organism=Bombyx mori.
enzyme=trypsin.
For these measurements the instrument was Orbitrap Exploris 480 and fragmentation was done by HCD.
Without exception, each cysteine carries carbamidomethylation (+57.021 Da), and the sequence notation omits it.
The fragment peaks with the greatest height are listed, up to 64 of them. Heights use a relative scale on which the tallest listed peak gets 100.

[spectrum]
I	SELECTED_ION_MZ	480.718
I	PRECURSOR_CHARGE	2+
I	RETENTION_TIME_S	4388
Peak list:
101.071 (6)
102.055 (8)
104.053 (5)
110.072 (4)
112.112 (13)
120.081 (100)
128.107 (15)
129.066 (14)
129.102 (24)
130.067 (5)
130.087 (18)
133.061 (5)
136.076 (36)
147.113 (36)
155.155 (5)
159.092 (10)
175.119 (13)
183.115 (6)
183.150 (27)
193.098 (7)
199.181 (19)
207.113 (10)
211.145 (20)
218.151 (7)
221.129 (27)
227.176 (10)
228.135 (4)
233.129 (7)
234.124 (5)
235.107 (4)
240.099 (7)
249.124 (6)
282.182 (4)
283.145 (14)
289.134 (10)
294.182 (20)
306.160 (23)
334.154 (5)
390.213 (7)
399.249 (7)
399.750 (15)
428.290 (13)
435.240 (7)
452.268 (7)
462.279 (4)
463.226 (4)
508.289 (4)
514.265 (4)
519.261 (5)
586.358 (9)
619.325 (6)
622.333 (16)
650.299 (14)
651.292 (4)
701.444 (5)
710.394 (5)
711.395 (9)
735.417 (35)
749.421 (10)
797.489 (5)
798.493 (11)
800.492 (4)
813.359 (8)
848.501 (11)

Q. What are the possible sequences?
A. FYMEGWK (0.98)

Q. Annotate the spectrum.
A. {"102.055": "E immonium", "104.053": "M immonium", "120.081": "F immonium", "129.102": "y1-18", "130.087": "y1-17", "136.076": "Y immonium", "147.113": "y1", "159.092": "W immonium", "283.145": "a2", "390.213": "y3", "519.261": "y4", "650.299": "y5", "813.359": "y6"}

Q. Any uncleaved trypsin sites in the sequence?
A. No missed sites.

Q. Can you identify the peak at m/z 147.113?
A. The peak at m/z 147.113 is assigned to y1, which represents the last residue (K), charge 1+.